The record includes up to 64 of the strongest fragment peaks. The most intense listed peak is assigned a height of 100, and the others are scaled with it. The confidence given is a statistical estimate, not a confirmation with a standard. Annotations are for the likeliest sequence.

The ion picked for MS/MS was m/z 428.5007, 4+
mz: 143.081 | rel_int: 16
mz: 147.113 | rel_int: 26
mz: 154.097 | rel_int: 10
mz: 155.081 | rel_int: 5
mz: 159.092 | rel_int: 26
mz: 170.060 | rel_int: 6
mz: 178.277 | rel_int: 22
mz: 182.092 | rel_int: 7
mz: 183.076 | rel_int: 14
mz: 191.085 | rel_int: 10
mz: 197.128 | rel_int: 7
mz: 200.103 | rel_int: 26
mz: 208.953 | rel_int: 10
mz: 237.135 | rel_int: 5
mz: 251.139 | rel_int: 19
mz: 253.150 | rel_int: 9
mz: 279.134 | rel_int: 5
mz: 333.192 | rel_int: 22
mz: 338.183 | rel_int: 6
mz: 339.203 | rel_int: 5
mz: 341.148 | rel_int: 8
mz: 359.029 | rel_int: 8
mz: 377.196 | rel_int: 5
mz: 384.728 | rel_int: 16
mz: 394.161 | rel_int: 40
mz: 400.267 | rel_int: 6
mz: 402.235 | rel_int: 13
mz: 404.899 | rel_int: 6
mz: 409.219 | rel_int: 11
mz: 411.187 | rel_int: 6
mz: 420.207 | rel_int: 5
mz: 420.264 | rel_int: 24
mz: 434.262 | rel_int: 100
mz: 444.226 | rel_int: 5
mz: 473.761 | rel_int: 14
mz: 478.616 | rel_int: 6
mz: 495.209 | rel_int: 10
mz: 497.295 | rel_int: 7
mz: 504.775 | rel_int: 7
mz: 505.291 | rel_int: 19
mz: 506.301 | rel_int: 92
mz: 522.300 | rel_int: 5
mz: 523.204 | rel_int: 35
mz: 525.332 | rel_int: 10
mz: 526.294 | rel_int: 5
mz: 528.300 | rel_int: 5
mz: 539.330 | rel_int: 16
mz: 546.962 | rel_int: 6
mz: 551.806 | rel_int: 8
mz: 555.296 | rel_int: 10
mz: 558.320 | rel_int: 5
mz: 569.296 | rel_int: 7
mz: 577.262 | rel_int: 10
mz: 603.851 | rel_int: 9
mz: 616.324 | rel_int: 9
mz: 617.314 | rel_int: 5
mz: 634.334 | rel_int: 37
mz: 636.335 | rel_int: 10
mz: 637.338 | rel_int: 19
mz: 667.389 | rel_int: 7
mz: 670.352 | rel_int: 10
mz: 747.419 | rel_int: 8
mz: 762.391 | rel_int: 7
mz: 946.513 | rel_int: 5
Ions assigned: 143.081 (b2+), 147.113 (y1+), 253.150 (y4++), 384.728 (b7++), 478.616 (b13+++), 505.291 (y4+), 522.300 (b14+++), 539.330 (b10++), 603.851 (b11++), 616.324 (y5-H2O+), 617.314 (y5-NH3+), 634.334 (y5+), 747.419 (y6+)
Candidate: AARERAIVPLEARMK (almost certain, 99%)
Modified residues: none
Calculated monoisotopic mass: 1709.9723 Da
Error: +0.8 ppm
Explained intensity: 20%
Bond coverage: 7 of 14
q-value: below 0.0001
Residues whose order the peaks leave open: R3-I7, V8-P9, A12-R13

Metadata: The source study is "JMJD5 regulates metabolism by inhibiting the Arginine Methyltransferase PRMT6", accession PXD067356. Species in the dataset: Homo sapiens and Mus musculus. Experimental condition: genotype: JMJD5 catalytically dead mutant. The digest was prepared with trypsin. The instrument in this experiment was Orbitrap Fusion Lumos; ions were fragmented by HCD.